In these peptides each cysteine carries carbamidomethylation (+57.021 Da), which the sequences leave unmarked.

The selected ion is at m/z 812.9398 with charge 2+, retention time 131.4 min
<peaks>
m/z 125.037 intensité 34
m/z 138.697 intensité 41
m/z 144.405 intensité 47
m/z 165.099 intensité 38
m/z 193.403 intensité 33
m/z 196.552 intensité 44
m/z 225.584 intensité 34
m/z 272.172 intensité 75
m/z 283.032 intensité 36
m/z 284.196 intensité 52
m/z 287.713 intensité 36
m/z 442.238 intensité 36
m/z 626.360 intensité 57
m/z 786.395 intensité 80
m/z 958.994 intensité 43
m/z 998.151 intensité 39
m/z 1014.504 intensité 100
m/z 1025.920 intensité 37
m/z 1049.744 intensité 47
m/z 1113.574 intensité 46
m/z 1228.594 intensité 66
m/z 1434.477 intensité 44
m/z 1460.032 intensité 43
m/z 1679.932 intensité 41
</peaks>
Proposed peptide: IGILDVDLCGPSIPR
ID confidence: 99%
Runners-up: -
Molecular formula: C71H121N19O22S
Calculated mass: 1623.8654 Da
Precursor error: -0.2 ppm
Explained intensity: 41%
Backbone bonds with an ion: 7 of 14
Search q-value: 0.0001
Species: Sparus aurata
Fragment ions: 1014.50 is y9, 786.40 is y7, 272.17 is y2, 1228.59 is y11, 626.36 is y6, 284.20 is b3, 1113.57 is y10

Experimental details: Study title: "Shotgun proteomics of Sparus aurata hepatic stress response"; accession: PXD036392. Sample: Sparus aurata. The sample: material: liver; trial: net handling; time: 45 days. Proteolysis was carried out with trypsin. Which instrument? Q Exactive.